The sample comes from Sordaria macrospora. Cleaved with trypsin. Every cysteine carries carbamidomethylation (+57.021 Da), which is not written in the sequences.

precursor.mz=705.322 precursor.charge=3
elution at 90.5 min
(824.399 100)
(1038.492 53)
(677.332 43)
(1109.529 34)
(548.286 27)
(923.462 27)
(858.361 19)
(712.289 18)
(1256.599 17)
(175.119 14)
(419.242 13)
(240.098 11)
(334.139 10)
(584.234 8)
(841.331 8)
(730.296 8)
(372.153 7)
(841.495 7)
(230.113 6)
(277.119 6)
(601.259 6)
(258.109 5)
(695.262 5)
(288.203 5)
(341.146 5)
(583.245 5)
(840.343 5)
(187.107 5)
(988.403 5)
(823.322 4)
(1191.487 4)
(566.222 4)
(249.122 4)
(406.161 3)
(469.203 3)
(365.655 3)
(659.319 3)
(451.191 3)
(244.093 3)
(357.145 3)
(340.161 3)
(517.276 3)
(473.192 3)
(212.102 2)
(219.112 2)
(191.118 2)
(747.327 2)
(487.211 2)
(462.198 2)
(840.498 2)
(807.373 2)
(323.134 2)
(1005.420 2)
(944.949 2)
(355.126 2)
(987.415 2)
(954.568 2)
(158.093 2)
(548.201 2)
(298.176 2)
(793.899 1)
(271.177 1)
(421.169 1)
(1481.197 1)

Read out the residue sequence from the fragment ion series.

Precursor m/z 705.322 at 3+ works out to 2112.944 Da neutral mass.

y series read C-terminus first; origin at water plus a proton (19.018):
y1 175.119: +156.101 = R
y2 288.203: +113.084 = L/I
y3 419.242: +131.039 = M
y4 548.286: +129.044 = E
y5 677.332: +129.046 = E
y6 824.399: +147.067 = F
y7 923.462: +99.063 = V
y8 1038.492: +115.030 = D
y9 1109.529: +71.037 = A
y10 1256.599: +147.070 = F
Remaining mass between the last y ion and MH+: 857.35 = a gap, not read here

b ladder as read from the N-terminus, with a proton (1.007) as the base:
b2 258.109: +257.102 = a gap that could be A + W, or C(+57.02) + P, or E + Q
b4 487.211: +229.102 = a gap that could be Q + T
b5 601.259: +114.048 = N
b6 730.296: +129.037 = E
b7 858.361: +128.065 = Q
b8 1005.420: +147.059 = F
b? 1191.487: +186.067 = a gap that could be W, or A + D, or E + G

Sequence with mass gaps: [257.102][229.102]NEQFADVFEEMLR. Mass does not tell L from I, so L stands for either.

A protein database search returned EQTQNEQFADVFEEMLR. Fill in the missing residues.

257.102 Da is EQ, whose residues add up to 257.101.
229.102 Da is TQ, whose residues add up to 229.106.
Its calculated mass is 2112.942 Da, and the precursor gives 2112.944.

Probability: 99%
Fragment annotation:
mz,ion
158.09,y1-17
175.12,y1
191.12,internal FA-28
219.11,internal FA
230.11,a2
240.10,b2-18
244.09,internal NE
249.12,internal FE-28
258.11,b2
271.18,y2-17
277.12,internal FE
288.20,y2
334.14,internal FAD
341.15,b3-18
372.15,internal QNE
406.16,internal FEE
419.24,y3
462.20,internal QFAD
469.20,b4-18
487.21,b4
548.29,y4
583.25,b5-18
584.23,b5-17
601.26,b5
659.32,y5-18
677.33,y5
712.29,b6-18
730.30,b6
807.37,y6-17
824.40,y6
840.34,b7-18
841.33,b7-17
858.36,b7
923.46,y7
987.42,b8-18
988.40,b8-17
1005.42,b8
1038.49,y8
1109.53,y9
1191.49,b10
1256.60,y10